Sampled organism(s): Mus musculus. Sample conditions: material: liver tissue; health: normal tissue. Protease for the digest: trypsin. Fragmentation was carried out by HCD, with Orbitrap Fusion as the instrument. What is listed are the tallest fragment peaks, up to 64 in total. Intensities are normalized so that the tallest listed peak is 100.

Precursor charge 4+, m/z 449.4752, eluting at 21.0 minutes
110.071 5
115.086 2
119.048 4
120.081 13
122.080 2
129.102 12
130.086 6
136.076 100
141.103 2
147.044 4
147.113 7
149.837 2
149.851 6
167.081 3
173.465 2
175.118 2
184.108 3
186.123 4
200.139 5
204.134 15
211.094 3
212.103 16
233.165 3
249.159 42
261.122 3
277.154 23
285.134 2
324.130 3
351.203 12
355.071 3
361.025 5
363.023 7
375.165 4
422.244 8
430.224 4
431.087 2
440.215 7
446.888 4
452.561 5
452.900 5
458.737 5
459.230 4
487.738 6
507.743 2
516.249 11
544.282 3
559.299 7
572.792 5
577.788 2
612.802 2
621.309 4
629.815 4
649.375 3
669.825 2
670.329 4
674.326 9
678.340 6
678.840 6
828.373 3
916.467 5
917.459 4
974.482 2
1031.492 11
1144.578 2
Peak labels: 147.113 -> y1 +K | 204.134 -> y2 +G | 351.203 -> y3 +F | 422.244 -> y4 +A | 559.299 -> y5 +H | 674.326 -> y6 +D | 916.467 -> y7 +K(gg) | 458.737 -> y7++ | 1031.492 -> y8 +D | 516.249 -> y8++ | 1144.578 -> y9 +I | 572.792 -> y9++ | 629.815 -> y10++ +N | 678.340 -> y11++ +P | 452.561 -> y11+++ | 277.154 -> b2 +YL | 440.215 -> b3 +Y | 129.102 -> y1-H2O | 130.086 -> y1-NH3 | 186.123 -> y2-H2O | 669.825 -> y11-NH3++ | 249.159 -> a2 | 184.108 -> internal PN-CO | 212.103 -> internal PN | 261.122 -> internal YP | 324.130 -> internal DHA | 375.165 -> internal YPN | 110.071 -> H immonium | 120.081 -> F immonium | 136.076 -> Y immonium | 452.900 -> y11+++ isotope | 670.329 -> y11-NH3++ isotope | 678.840 -> y11++ isotope
What it could be:
- YLYPNIDK(gg)DHAFGK | 99%
Theoretical neutral mass: 1793.8737 Da | Explained intensity: 78% | Bond coverage: 12 of 13 | Protein: Signal transducer and activator of transcription 1 (Stat1, P42225)